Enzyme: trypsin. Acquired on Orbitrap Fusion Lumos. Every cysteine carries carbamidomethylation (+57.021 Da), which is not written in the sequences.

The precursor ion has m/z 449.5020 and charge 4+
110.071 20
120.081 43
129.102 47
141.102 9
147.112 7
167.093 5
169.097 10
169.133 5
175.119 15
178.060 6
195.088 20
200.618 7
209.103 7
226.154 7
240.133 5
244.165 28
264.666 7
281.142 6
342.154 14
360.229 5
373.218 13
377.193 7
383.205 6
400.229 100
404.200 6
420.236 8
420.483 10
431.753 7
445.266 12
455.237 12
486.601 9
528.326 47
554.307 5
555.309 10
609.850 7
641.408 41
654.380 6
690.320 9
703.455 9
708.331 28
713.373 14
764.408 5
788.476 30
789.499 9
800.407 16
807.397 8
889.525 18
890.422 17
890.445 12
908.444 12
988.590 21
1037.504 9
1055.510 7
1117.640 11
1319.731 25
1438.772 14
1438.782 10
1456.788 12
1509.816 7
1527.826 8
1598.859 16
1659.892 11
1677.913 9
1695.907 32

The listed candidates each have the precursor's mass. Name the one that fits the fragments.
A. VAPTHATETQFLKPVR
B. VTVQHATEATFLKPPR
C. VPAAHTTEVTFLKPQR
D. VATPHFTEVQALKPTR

The answer is C.

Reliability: 99%
Ion assignments: 110.071 H immonium | 120.081 F immonium | 141.102 int PA-CO | 169.097 int PA | 169.133 a2 | 175.119 y1 | 200.618 y3²⁺ | 209.103 int AH | 226.154 int KP | 240.133 int PAA | 264.666 y4²⁺ | 373.218 y9³⁺ | 377.193 int PAAH | 383.205 y3-NH3 | 400.229 y3 | 404.200 b8²⁺ | 445.266 y7²⁺ | 528.326 y4 | 609.850 y10²⁺ | 641.408 y5 | 764.408 y13²⁺ | 788.476 y6 | 807.397 b8 | 889.525 y7 | 988.590 y8 | 1117.640 y9 | 1319.731 y11 | 1438.782 y12-H2O | 1456.788 y12 | 1509.816 y13-H2O | 1527.826 y13 | 1598.859 y14 | 1677.913 y15-H2O | 1695.907 y15